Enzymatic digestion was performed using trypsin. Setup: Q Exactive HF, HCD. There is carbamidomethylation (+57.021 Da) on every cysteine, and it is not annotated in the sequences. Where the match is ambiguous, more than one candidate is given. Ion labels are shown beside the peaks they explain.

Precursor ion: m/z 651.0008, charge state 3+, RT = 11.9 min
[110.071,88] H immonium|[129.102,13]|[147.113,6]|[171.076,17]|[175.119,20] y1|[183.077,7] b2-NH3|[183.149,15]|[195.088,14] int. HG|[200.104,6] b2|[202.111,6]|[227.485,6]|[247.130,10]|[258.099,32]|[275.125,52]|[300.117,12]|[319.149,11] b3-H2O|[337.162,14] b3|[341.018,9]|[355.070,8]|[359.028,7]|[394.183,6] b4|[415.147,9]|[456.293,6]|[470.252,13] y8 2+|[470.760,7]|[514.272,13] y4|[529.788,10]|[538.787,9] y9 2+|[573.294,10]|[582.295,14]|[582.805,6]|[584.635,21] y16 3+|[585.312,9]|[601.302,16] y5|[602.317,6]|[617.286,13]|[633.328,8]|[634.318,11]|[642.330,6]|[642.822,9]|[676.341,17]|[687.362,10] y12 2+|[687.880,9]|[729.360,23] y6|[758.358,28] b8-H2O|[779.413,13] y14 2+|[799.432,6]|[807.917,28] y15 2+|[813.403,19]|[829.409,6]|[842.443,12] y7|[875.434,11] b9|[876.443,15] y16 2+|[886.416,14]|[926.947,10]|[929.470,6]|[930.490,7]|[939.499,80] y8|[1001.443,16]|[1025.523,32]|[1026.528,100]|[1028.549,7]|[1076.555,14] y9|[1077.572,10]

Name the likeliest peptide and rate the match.
AQHGPSPTVHPIQSPQNR
Reliability: firm, 99%